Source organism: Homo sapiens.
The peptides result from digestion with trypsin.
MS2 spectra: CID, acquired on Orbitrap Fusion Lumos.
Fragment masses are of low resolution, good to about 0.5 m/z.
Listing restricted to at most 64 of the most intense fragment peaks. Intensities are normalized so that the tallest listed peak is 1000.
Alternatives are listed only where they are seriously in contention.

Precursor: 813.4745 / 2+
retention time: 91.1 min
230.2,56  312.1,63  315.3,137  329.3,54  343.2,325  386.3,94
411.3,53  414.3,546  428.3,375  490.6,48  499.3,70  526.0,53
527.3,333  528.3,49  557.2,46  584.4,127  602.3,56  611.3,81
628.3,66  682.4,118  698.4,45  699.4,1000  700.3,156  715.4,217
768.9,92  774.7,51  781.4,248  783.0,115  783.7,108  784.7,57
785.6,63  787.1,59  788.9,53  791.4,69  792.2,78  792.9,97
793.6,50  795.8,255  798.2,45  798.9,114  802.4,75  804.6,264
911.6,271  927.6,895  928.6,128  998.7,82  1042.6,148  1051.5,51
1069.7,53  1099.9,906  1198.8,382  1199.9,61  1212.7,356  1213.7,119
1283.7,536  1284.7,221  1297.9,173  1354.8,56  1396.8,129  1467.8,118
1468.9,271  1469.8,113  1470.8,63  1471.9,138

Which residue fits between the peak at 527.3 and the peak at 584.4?
Observed 57.1, residue mass 57.0, matched to glycine (G).

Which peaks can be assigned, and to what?
312.1 y3-NH3 | 315.3 a1 | 329.3 y3 | 343.2 b1 | 386.3 a2 | 411.3 y4-NH3 | 414.3 b2 | 428.3 y4 | 499.3 a3 | 527.3 b3 | 528.3 b3 13C | 557.2 y5 | 584.4 b4 | 611.3 y6-NH3 | 628.3 y6 | 682.4 b5-NH3 | 698.4 y7-NH3 | 699.4 b5 | 700.3 b5 13C | 715.4 y7 | 804.6 p-H2O++ | 911.6 b7 | 927.6 y9 | 928.6 y9 13C | 998.7 b8 | 1042.6 y10 | 1051.5 b9-H2O | 1069.7 b9 | 1198.8 b10 | 1199.9 b10 13C | 1212.7 y12 | 1213.7 y12 13C | 1283.7 y13 | 1284.7 y13 13C | 1297.9 b11 | 1354.8 b12

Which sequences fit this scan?
[TMT6plex]-LAIGDLVSAEVGPR
Reliability: 99%